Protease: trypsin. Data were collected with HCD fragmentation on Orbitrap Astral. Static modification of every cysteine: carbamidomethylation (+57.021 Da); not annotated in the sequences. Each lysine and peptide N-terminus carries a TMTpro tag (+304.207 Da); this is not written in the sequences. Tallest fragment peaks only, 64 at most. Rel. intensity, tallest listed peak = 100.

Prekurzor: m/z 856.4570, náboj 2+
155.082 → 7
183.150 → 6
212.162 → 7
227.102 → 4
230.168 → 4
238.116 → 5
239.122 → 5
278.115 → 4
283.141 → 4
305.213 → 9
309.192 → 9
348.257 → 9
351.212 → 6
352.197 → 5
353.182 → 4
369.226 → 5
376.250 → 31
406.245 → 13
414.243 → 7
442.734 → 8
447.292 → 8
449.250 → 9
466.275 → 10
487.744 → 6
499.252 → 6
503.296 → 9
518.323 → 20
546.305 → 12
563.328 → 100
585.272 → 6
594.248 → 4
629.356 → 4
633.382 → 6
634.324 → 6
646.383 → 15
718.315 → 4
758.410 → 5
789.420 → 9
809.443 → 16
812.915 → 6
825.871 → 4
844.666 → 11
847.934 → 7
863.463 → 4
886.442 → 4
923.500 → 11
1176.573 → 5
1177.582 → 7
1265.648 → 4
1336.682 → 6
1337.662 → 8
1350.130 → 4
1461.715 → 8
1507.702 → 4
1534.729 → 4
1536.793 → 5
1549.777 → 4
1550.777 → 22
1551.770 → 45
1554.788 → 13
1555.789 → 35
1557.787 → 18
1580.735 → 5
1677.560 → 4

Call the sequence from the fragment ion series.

Given a precursor m/z of 856.4570 and a charge of 2+, the neutral mass equals 1710.899 Da.

Take water plus a proton (19.018) as the start and read the y series from the C-terminus:
y 369.226: +350.208 = a gap that this step does not resolve
y 466.275: +97.049 = P
y 563.328: +97.053 = P
y 789.420: +226.092 = perhaps E + P (order unknown)
Difference between MH+ and the last y ion: 922.49 = a gap that this step does not resolve

From the N-terminus, the b series, with one proton (1.007) as its origin:
b1 376.250: +375.243 = A with the terminal +304.21
b2 447.292: +71.042 = A
b3 518.323: +71.031 = A
b4 646.383: +128.060 = Q
b5 809.443: +163.060 = Y
b6 923.500: +114.057 = N

Combined: AAAQYN{226.092}PP{350.208}. These steps give only the mass of each gap.

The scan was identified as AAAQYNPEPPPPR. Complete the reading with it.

Gap 226.092 -> PE (226.095)
Gap 350.208 -> PPR (350.207)
The whole peptide comes to 1710.901 Da, against 1710.899 measured.

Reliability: 0.99
Fragment ions:
y5: 563.328
b1: 376.250
b3: 518.323
b5: 809.443
b4: 646.383
y5-17: 546.305
b6: 923.500
y4: 466.275
y7: 789.420
a1: 348.257
y4-17: 449.250
cleaved tag: 305.213
b2: 447.292
prec-17(2+): 847.934
y10-17: 1177.582
y3-18: 351.212
y12: 1336.682
y10-18: 1176.573
y3: 369.226
y3-17: 352.197
y11: 1265.648
internal PE: 227.102
b4-17: 629.356
y8-17: 886.442
internal YN: 278.115